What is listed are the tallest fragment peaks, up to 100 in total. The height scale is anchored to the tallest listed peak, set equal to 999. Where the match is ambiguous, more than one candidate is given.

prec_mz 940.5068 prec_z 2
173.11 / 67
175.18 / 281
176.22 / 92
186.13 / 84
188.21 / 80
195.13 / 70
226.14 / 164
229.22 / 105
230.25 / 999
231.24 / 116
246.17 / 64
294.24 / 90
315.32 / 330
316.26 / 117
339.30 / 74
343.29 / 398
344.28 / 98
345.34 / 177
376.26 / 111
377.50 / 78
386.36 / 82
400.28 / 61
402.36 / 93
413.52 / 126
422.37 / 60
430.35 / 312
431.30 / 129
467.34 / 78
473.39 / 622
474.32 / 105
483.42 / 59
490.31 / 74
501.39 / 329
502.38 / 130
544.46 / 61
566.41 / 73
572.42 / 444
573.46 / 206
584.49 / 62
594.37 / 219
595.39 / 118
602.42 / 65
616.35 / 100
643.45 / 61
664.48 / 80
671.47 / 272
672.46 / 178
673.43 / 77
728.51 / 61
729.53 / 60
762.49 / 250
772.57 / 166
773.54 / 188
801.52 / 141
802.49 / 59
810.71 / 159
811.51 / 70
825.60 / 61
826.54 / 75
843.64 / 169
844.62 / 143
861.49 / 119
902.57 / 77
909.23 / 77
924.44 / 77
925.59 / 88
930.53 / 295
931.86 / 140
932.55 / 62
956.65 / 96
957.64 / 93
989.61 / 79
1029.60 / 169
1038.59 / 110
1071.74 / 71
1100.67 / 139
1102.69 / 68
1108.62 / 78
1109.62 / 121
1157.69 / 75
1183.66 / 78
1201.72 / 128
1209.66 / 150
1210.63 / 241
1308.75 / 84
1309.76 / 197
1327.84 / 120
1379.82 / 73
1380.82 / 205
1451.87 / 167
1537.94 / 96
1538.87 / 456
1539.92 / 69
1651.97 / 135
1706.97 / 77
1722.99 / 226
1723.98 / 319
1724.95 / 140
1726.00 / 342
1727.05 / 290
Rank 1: [TMT6plex]-LSAAVTALNSESNFAR (99%)
Molecular formula: C78[13C]4H135N22[15N]O27
Theoretical neutral mass: 1879.0002 Da
Bond coverage: 12 of 15
Protein: Citrate synthase, mitochondrial (CS, O75390)
Location: 168-183
Residues the ladder does not order: N9-S10, S12-F14
Identified fragments: y1 at 175.18, y2-NH3 at 229.22, y2 at 246.17, a1 at 315.32, b1 at 343.29, y3-NH3 at 376.26, a2 at 402.36, b2 at 430.35, a3 at 473.39, b3-H2O at 483.42, y4-NH3 at 490.31, b3 at 501.39, b3 iso1 at 502.38, a4 at 544.46, b4 at 572.42, b4 iso1 at 573.46, y5 at 594.37, a5 at 643.45, b5 at 671.47, b6 at 772.57, b7-H2O at 825.60, b7-NH3 at 826.54, b7 at 843.64, y8 at 924.44, precursor-H2O++ at 931.86, b8 at 956.65, y10 at 1108.62, b10 at 1157.69, y11 at 1209.66, y12 at 1308.75, y13 at 1379.82, y15 at 1537.94

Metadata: Organism of origin: Homo sapiens. Protease used: trypsin. Instrument and fragmentation method: Orbitrap Fusion, HCD. The fragment scans are low resolution (about ±0.5 m/z).